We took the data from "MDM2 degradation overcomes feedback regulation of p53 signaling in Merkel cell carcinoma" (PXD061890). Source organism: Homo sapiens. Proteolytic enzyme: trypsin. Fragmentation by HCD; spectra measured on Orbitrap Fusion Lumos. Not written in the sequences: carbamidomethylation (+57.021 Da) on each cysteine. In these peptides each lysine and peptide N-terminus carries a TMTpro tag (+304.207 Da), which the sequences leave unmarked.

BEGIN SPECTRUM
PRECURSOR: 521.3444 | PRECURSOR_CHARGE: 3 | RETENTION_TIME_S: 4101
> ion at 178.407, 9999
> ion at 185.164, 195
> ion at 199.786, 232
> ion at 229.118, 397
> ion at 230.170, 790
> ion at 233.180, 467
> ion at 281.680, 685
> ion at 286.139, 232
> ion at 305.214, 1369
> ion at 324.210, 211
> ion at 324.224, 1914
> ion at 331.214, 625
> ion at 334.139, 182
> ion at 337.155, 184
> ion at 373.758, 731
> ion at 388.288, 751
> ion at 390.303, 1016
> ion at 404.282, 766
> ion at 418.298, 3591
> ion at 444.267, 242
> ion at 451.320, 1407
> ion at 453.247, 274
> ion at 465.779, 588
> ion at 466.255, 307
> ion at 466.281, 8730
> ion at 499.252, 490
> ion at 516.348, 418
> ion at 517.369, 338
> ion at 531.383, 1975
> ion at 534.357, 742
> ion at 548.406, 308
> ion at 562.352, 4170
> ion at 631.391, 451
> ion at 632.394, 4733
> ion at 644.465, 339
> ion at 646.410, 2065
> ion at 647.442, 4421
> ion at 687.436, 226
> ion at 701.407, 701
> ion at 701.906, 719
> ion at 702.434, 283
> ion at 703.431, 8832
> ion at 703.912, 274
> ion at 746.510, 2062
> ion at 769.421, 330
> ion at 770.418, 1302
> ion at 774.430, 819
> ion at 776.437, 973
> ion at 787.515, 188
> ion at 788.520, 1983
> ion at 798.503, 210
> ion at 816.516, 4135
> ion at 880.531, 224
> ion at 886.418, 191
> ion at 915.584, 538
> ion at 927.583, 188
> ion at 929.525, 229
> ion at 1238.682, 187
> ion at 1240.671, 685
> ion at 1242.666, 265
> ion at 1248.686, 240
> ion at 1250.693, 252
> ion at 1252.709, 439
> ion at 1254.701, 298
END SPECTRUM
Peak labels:
y1 +K	451.320
y2 +T[-18.0106]	534.357
y3 +L	647.442
y3 2+	324.224
y4 +V	746.510
y4 2+	373.758
b1 +L	418.298
b2 +I	531.383
b3 +D	646.410
b4 +G	703.431
b5 +I	816.516
b6 +V	915.584
y2-H2O	516.348
b5-H2O	798.503
a1	390.303
a5	788.520
internal ID	229.118
internal IDG	286.139
intact tag	305.214
Proposed sequence: LIDGIVLT[-18.0106]K
Estimated confidence: 90%
PTMs: dehydration on T8
Molecular formula: C61[13C]14H130N12[15N]4O18
Share of listed intensity explained: 46%
Bonds covered: 8 of 8
Source protein: Signal recognition particle receptor subunit alpha (SRPRA, P08240)
Protein's organism: Homo sapiens
Neutral mass: 1561.011 Da
Residues whose order the peaks leave open: none